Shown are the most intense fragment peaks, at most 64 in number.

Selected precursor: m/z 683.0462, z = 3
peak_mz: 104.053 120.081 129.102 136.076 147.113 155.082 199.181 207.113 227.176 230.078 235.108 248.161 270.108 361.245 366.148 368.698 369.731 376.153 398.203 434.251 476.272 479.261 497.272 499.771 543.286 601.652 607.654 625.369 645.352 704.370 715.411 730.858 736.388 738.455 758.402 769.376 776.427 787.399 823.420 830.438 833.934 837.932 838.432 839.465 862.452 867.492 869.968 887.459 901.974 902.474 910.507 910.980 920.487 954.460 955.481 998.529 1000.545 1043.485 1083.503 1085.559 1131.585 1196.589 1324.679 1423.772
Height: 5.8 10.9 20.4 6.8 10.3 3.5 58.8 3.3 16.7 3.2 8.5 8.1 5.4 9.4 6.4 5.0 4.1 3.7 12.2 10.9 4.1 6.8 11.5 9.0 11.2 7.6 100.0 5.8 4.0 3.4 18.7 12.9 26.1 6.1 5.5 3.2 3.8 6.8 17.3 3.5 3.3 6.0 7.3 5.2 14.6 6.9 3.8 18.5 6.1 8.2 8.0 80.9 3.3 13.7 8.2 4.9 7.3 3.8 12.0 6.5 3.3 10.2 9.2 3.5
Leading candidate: LLPGDKVKLEMSPYDLTK - almost certain, 99%
Modifications: none; Protein: Translation initiation factor IF-1 (infA, F0RF13); Position in protein: 47-64; Organism: Cellulophaga lytica; Precursor neutral mass: 2046.117 Da; Residues the ladder does not order: K6-V7, P13-Y14
Labelled peaks: immonium M 104.05 | y1-H2O 129.10 | immonium Y 136.08 | y1 147.11 | internal PG 155.08 | a2 199.18 | b2 227.18 | y2 248.16 | internal PGD 270.11 | y3 361.25 | y6(2+) 368.70 | internal PYD 376.15 | internal PGDK 398.20 | y4 476.27 | internal PGDKV 497.27 | y16(3+) 607.65 | internal PGDKVK 625.37 | y17(3+) 645.35 | y6 736.39 | y13(2+) 776.43 | y7 823.42 | y14(2+) 833.93 | y15(2+) 862.45 | y16-H2O(2+) 901.97 | y16-H2O(2+)+i 902.47 | y16(2+) 910.98 | y8 954.46 | y9 1083.50 | y10 1196.59 | y11 1324.68

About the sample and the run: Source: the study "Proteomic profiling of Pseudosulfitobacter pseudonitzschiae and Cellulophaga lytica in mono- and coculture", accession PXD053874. The study covers Cellulophaga lytica and Pseudosulfitobacter pseudonitzschiae. Experimental condition: material: cells from agar colonies; medium: RMAR agar (1.2% agar). Digestion: trypsin. The peptide ions were fragmented by HCD; the mass spectrometer was Orbitrap Exploris 480.